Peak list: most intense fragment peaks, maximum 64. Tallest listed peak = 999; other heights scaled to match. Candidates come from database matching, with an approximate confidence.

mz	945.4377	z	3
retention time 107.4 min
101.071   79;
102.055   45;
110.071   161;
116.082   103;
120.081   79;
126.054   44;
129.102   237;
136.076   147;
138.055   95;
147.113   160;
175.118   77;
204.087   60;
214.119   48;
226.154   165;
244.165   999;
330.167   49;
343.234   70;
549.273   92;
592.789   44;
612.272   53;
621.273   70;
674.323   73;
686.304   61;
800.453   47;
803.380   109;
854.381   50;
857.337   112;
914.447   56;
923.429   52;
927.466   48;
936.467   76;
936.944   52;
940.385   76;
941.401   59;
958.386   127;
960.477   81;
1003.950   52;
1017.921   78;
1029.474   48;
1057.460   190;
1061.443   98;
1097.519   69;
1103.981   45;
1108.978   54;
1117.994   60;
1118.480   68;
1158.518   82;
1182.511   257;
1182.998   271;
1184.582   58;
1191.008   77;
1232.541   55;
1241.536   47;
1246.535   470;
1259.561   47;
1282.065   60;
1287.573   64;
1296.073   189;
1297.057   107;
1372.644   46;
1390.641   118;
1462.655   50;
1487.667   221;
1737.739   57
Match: C(+39.99)LRGEEETVTTLDYSHC(+57.02)SLEQVPK (fair)
Measured neutral mass: 2833.291 Da
Peak assignments: 147.11: y1; 244.17: y2; 343.23: y3; 800.45: y7; 960.48: y8; 549.27: y9^2; 1184.58: y10; 592.79: y10^2; 674.32: y11^2; 1462.66: y12; 857.34: b7; 958.39: b8; 1057.46: b9; 1158.52: b10; 1259.56: b11; 1372.64: b12; 1487.67: b13; 1737.74: b15; 1017.92: b17^2; 1061.44: b18^2; 1117.99: b19^2; 1182.51: b20^2; 1246.54: b21^2; 1296.07: b22^2; 129.10: y1-H2O; 226.15: y2-H2O; 940.39: b8-H2O; 1241.54: b11-H2O; 621.27: b11-H2O^2; 1108.98: b19-H2O^2; 1287.57: b22-NH3^2; 330.17: internal ETV; 101.07: immonium Q; 102.06: immonium E; 110.07: immonium H; 136.08: immonium Y

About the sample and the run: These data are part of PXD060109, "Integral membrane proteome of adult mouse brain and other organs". The sample material stems from Mus musculus. Experimental condition: genotype: wild type; material: intestine; extract: integral membrane fraction (carbonate-extracted); time: adult. Protease used: trypsin.